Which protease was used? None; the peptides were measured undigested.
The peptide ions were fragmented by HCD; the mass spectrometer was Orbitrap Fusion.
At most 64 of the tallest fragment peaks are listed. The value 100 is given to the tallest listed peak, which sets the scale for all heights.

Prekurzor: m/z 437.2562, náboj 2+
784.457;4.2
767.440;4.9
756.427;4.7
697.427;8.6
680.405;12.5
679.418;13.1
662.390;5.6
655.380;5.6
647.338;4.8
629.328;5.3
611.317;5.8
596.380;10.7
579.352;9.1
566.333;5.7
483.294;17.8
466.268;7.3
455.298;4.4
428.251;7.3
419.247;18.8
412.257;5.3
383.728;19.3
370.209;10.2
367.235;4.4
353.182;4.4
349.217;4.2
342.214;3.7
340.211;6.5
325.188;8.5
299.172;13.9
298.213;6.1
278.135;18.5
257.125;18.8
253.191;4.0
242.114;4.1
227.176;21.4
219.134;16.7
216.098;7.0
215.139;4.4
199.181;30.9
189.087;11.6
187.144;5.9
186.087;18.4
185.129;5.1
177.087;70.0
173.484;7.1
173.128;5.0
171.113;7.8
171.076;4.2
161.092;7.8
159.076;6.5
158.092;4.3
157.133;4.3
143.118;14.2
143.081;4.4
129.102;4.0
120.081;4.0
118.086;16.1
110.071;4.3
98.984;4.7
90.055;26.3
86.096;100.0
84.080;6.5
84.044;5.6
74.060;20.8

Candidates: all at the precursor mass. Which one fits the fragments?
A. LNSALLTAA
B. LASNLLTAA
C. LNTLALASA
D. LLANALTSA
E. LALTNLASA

D: LLANALTSA. Looking at matched b and y ions, we get 3 for A, 4 for B, 4 for C, 11 for D and 6 for E.

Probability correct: 99%
Annotation: 90.06 (y1+ +A), 177.09 (y2+ +S), 278.14 (y3+ +T), 647.34 (y7+), 227.18 (b2+ +LL), 298.21 (b3+ +A), 412.26 (b4+ +N), 483.29 (b5+ +A), 596.38 (b6+ +L), 697.43 (b7+ +T), 784.46 (b8+ +S), 159.08 (y2-H2O+), 629.33 (y7-H2O+), 466.27 (b5-NH3+), 579.35 (b6-NH3+), 679.42 (b7-H2O+), 680.41 (b7-NH3+), 767.44 (b8-NH3+), 199.18 (a2+), 455.30 (a5+), 428.25 (parent-H2O++), 157.13 (internal LA-CO), 158.09 (internal AN-CO), 161.09 (internal TS-CO), 171.08 (internal TS-H2O), 185.13 (internal LA), 186.09 (internal AN), 187.14 (internal LT-CO), 189.09 (internal TS), 215.14 (internal LT), 257.13 (internal ANA), 299.17 (internal LAN), 370.21 (internal LANA), 74.06 (immonium T), 86.10 (immonium L/I)